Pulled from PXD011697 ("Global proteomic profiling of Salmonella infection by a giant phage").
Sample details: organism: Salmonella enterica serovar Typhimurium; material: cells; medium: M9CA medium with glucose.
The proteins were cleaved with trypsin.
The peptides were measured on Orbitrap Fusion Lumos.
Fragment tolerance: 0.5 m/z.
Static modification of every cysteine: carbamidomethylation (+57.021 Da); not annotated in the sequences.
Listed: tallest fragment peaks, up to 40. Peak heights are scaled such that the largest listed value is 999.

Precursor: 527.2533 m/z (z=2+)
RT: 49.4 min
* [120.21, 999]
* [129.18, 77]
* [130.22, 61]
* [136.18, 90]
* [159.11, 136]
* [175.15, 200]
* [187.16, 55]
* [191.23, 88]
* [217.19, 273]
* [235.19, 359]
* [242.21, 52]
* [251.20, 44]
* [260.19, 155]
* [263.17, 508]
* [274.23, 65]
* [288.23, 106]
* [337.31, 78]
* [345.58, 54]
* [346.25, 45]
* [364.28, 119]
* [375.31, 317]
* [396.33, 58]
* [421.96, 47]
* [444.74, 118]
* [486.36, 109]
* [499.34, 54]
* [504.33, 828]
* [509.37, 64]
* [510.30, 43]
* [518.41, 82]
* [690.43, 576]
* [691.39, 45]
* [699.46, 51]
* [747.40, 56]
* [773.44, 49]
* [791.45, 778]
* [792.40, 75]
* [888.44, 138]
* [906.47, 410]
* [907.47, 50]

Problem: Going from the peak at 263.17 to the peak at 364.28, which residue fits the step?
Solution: The distance between the peaks is 101.11, which fits the residue mass of threonine (T), 101.05.

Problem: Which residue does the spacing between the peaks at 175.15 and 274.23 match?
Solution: The gap is 99.08, which matches valine (V), residue mass 99.07.

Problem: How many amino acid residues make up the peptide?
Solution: Peptide length = 8 residues.

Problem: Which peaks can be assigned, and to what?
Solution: 159.11 imm W | 175.15 y1 | 235.19 a2 | 263.17 b2 | 274.23 y2 | 346.25 b3-H2O | 364.28 b3 | 375.31 y3 | 396.33 y6++ | 444.74 y7-H2O++ | 486.36 y4-H2O | 504.33 y4 | 518.41 precursor-H2O++ | 690.43 y5 | 691.39 y5 M+1 | 773.44 y6-H2O | 791.45 y6 | 792.40 y6 M+1 | 888.44 y7-H2O | 906.47 y7 | 907.47 y7 M+1

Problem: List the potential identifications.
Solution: {"FDTWETVR": "confident"}

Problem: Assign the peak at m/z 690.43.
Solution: m/z 690.43 is assigned as y5, that is, the last 5 residues (WETVR), charge 1+.

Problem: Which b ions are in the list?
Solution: b2 and b3.